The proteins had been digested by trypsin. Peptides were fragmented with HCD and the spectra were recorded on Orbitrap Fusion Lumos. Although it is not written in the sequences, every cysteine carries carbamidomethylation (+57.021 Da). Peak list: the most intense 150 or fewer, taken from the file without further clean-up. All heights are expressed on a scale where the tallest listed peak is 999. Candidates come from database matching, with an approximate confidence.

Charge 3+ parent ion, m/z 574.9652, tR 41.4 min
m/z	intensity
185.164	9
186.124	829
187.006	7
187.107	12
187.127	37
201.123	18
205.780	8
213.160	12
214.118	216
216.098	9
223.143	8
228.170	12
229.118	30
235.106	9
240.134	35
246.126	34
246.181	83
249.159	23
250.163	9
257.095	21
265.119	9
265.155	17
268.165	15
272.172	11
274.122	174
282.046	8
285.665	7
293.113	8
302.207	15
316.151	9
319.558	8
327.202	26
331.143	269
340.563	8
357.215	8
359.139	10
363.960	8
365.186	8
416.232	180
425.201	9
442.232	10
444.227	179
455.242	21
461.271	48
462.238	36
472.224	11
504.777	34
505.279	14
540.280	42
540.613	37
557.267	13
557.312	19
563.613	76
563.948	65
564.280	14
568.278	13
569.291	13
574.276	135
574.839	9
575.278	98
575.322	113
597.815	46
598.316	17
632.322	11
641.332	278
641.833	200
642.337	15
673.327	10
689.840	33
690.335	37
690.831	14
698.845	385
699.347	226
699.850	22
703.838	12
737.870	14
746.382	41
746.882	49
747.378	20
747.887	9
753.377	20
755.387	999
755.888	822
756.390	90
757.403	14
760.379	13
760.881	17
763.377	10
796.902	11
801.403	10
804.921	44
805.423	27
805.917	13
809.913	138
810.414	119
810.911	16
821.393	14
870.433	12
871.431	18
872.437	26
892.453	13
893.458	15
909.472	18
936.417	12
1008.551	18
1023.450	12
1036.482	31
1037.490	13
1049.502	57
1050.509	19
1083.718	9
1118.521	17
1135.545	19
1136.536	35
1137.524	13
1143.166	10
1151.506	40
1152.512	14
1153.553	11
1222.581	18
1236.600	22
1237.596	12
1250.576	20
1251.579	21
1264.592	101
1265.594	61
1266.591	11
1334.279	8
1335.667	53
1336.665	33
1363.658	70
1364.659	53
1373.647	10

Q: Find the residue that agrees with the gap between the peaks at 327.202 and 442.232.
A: Gap: 115.030 | Match: aspartate (D) | Residue mass: 115.027

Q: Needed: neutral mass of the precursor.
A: Computed: 1721.874 Da. Method: (m/z − 1.00728) × 3.

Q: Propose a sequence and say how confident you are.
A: NVLDSWVRYESQVK 99%

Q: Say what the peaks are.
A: internal VL-CO 185.164, a2 186.124, a2 iso1 187.127, internal LD-CO 201.123, internal VL 213.160, b2 214.118, internal SQ 216.098, y2-H2O 228.170, internal LD 229.118, y2 246.181, internal YE-CO 265.119, internal YE 293.113, internal LDS 316.151, b3 327.202, y3-NH3 357.215, b4-NH3 425.201, b4 442.232, y7²⁺ 455.242, y4 461.271, y8²⁺ 504.777, y8²⁺ iso1 505.279, precursor-NH3³⁺ 569.291, y9²⁺ 597.815, y9²⁺ iso1 598.316, y10-H2O²⁺ 632.322, y10²⁺ 641.332, y10²⁺ iso1 641.833, y10²⁺ iso2 642.337, y11-H2O²⁺ 689.840, y11-NH3²⁺ 690.335, y11-NH3²⁺ iso1 690.831, y11²⁺ 698.845, y11²⁺ iso1 699.347, y11²⁺ iso2 699.850, y12-H2O²⁺ 746.382, y12-H2O²⁺ iso1 746.882, y12-H2O²⁺ iso2 747.378, y6 753.377, y12²⁺ 755.387, y12²⁺ iso1 755.888, y12²⁺ iso2 756.390, y13²⁺ 804.921, y13²⁺ iso1 805.423, y13²⁺ iso2 805.917, y7-NH3 892.453, y7-NH3 iso1 893.458, y7 909.472, y8 1008.551

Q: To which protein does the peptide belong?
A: ATP synthase subunit 4 (CTHT_0003360, G0RZL3, Chaetomium thermophilum), residues 188 to 201.

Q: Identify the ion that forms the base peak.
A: m/z 755.387: y12²⁺, the last 12 residues (LDSWVRYESQVK), charge 2+.

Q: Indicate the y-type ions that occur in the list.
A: y2, y4, y6, y7, y8, y9, y10, y11, y12 and y13.